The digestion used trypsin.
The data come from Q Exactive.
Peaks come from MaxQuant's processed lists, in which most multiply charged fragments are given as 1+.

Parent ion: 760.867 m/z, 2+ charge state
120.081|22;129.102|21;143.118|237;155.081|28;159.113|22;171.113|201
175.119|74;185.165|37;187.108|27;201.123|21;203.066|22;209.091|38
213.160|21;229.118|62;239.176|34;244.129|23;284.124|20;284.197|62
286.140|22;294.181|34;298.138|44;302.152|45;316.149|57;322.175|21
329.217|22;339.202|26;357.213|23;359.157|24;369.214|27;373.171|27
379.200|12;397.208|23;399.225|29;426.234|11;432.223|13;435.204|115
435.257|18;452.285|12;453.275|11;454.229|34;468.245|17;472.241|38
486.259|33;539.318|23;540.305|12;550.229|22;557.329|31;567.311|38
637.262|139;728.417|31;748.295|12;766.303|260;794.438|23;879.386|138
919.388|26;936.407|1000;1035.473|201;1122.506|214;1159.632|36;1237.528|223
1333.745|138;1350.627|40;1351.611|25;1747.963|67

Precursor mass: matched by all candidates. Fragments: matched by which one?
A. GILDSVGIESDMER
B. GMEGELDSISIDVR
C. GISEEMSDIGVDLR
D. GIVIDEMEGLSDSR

The answer is A.

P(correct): 99%
Identified fragments: 936.407 is y8, 766.303 is y6, 143.118 is a2, 1237.528 is y11, 1122.506 is y10, 171.113 is b2, 1035.473 is y9, 637.262 is y5, 879.386 is y7, 435.204 is y3, 175.119 is y1, 229.118 is internal LD, 284.197 is b3, 316.149 is internal LDS, 298.138 is internal LDS-H2O, 1350.627 is y12, 567.311 is b6-H2O, 486.259 is b5, 399.225 is b4, 187.108 is internal SV, 919.388 is y8-NH3, 359.157 is internal DSVG, 244.129 is internal SVG, 357.213 is internal SVGI, 550.229 is y4, 203.066 is internal DS, 159.113 is internal SV-CO, 201.123 is internal LD-CO, 468.245 is b5-H2O, 748.295 is y6-H2O